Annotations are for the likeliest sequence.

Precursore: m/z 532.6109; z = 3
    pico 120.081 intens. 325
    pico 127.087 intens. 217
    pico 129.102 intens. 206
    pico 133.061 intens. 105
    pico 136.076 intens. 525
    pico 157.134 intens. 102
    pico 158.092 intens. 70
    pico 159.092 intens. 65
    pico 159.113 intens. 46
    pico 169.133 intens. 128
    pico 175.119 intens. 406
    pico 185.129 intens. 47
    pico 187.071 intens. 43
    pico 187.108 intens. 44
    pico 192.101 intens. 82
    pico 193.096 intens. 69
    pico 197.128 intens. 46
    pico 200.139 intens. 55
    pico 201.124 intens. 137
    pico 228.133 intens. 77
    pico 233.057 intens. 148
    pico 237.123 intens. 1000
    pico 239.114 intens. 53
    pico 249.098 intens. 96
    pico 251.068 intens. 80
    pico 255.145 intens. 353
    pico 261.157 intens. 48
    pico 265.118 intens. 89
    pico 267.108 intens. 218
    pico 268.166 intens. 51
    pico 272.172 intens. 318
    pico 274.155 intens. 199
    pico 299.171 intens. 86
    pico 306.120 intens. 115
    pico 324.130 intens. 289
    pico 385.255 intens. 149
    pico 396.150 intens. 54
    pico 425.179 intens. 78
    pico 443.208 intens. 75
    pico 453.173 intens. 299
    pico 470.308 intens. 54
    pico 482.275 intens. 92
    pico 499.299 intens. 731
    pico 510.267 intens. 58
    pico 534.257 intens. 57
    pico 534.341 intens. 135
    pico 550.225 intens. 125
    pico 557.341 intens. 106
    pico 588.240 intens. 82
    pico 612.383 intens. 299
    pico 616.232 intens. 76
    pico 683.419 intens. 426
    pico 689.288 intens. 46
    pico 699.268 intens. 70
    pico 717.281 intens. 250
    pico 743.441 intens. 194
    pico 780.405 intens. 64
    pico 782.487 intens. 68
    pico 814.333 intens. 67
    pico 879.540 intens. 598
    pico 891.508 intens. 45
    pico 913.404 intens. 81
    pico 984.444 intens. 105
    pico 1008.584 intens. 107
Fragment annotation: 136.08 immonium Y, 157.13 internal AI-28, 158.09 y1-17, 169.13 internal PV-28, 175.12 y1, 185.13 internal AI, 187.07 internal GE, 197.13 internal PV, 200.14 internal IN-28, 228.13 internal IN, 237.12 a2, 239.11 internal EH-28, 249.10 internal EH-18, 255.15 y2-17, 265.12 b2, 267.11 internal EH, 268.17 internal PVA, 272.17 y2, 299.17 internal AIN, 306.12 internal GEH-18, 324.13 internal GEH, 385.26 y3, 396.15 internal EHE, 453.17 internal GEHE, 482.28 y4-17, 499.30 y4, 588.24 b5, 612.38 y5, 683.42 y6, 689.29 a6, 699.27 b6-18, 717.28 b6, 782.49 y7, 814.33 b7, 879.54 y8, 913.40 b8, 984.44 b9, 1008.58 y9
Likeliest peptide: TYGEHEPVAINLPR
Chance of being right: 0.99
Modifications: none
Error: +0.3 ppm
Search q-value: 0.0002
Protein's organism: Salpingoeca rosetta

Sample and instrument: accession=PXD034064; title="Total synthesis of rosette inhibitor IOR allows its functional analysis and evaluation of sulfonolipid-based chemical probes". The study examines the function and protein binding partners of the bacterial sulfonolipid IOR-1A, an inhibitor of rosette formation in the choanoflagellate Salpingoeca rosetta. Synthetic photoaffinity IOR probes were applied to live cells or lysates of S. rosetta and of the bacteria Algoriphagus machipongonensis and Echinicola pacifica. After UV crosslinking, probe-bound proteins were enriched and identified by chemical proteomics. Protease used: trypsin.